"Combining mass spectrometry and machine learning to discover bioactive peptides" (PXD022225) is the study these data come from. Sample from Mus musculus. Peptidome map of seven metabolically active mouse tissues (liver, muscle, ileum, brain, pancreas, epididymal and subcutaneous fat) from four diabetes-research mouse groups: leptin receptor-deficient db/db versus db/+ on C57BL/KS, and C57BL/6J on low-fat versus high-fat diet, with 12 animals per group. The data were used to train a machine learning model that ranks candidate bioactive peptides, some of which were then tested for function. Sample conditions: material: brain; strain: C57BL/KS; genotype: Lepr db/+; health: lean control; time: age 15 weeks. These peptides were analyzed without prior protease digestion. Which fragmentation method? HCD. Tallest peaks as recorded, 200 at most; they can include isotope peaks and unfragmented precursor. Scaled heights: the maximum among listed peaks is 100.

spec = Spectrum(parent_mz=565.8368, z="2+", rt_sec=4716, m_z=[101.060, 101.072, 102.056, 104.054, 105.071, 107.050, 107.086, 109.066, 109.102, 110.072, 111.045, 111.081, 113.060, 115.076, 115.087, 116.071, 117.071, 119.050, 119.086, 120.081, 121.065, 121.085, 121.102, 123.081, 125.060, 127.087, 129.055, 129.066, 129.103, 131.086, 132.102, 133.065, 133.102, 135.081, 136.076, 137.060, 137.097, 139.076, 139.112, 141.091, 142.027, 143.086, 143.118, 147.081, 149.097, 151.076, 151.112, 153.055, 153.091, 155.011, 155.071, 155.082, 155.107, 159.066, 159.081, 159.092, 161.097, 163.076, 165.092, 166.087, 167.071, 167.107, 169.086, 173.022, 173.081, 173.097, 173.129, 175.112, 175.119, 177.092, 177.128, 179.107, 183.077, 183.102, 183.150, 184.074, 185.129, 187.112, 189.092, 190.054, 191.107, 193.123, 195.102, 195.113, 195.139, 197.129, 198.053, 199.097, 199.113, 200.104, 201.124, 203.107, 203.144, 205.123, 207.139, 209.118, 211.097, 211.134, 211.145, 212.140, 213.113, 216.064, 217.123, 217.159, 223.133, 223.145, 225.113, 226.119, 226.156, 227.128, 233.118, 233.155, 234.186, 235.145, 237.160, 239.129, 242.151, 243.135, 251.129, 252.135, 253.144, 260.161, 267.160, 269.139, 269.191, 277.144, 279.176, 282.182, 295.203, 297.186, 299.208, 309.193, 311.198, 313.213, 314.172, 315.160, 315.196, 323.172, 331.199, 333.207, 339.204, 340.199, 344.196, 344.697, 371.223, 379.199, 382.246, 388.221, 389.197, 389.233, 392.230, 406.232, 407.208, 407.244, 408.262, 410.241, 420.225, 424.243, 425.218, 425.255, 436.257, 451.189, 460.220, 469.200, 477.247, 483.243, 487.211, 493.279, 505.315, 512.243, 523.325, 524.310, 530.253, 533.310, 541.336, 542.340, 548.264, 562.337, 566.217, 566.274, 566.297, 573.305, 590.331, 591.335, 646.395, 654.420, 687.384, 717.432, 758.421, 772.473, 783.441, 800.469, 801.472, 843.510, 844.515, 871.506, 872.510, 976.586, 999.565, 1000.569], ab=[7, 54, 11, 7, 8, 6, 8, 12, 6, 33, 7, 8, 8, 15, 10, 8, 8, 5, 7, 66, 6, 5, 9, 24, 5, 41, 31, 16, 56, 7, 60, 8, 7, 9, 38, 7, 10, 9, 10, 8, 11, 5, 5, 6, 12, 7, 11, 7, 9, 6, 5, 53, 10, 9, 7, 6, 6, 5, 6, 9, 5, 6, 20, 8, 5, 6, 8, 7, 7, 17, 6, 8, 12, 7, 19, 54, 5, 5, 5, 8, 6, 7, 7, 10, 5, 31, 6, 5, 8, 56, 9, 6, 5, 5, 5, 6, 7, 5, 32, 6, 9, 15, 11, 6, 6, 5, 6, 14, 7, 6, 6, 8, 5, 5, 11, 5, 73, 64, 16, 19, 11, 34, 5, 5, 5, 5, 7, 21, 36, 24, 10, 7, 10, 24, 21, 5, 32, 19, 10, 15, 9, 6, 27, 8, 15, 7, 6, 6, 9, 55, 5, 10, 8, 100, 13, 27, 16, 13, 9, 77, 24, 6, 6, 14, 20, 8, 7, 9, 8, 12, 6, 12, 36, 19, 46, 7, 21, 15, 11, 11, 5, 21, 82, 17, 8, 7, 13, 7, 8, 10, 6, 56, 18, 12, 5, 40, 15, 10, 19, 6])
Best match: GPPPQLPLAQI
ID confidence: 99%
Elemental formula: C53H87N13O14
Calculated monoisotopic mass: 1129.6495 Da
Error: +8.4 ppm
Explained intensity: 34%
Bond coverage: 8 of 10
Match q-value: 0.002
Source protein: Brevican core protein (Bcan, Q61361)
Organism: Mus musculus
Neutral mass: 1129.659 Da
Assigned peaks:
b6 590.331
y2-H2O 242.151
y2-NH3 243.135
y1 132.102
b8 800.469
immonium Q 101.072
b2 155.082
y5 541.336
a2 127.087
b9 871.506
y2 260.161
int(PLAQ) 410.241
int(PPQL) 436.257
int(PLA) 282.182
y3-NH3 314.172
b6-NH3 573.305
b5 477.247
b10 999.565
int(PPQ) 323.172
int(PPPQL) 533.310
b3 252.135
b8 13C 801.472
b6 13C 591.335
int(PPPQ) 420.225
a6 562.337
b9 13C 872.510
b7 687.384
a9 843.510
y5-NH3 524.310
y3 331.199
y9 976.586
a8 772.473
int(PQL) 339.204
int(PPQLPL) 646.395
y5 13C 542.340
y6 654.420
b5-NH3 460.220
b8-NH3 783.441
b10 13C 1000.569
a9 13C 844.515